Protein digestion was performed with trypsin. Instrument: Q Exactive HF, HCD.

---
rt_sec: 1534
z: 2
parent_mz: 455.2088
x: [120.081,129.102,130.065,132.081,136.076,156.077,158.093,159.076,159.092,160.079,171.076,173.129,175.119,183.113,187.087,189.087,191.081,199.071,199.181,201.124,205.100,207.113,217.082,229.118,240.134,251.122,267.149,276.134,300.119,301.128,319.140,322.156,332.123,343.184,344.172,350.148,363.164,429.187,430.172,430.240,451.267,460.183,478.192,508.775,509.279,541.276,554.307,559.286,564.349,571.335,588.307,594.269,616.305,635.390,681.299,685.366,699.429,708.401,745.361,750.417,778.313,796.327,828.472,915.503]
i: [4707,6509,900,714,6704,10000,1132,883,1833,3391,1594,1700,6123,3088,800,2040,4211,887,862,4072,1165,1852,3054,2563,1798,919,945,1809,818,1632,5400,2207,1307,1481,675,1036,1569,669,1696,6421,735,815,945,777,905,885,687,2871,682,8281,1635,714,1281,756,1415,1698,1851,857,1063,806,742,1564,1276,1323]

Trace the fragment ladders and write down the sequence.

The precursor has m/z 455.2088 and charge 2+, which gives a neutral mass of 908.403 Da.

y series, read from the C-terminus, beginning at water plus a proton (19.018):
y1 156.077: +137.059 = H
y2 319.140: +163.063 = Y
y4 594.269: +275.129 = a mass that would fit F + Q, or K + M(+15.99)
y5 681.299: +87.030 = S
y6 796.327: +115.028 = D
From the final y ion to the full peptide (MH+): 113.08 = L/I

Combined: LDS(275.129 Da)YH. These steps give only the mass of each gap. Each L may be isoleucine.

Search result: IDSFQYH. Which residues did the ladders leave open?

The gap of 275.129 is FQ, calculated 275.127.
The peptide's calculated mass is 908.403 Da.

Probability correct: 98%
Fragment annotation: 120.081: imm F, 136.076: imm Y, 156.077: y1+, 201.124: a2+, 229.118: b2+, 301.128: y2-H2O+, 319.140: y2+, 363.164: internal SFQ, 429.187: y3-H2O+, 430.172: y3-NH3+, 478.192: internal DSFQ, 594.269: y4+, 681.299: y5+, 778.313: y6-H2O+, 796.327: y6+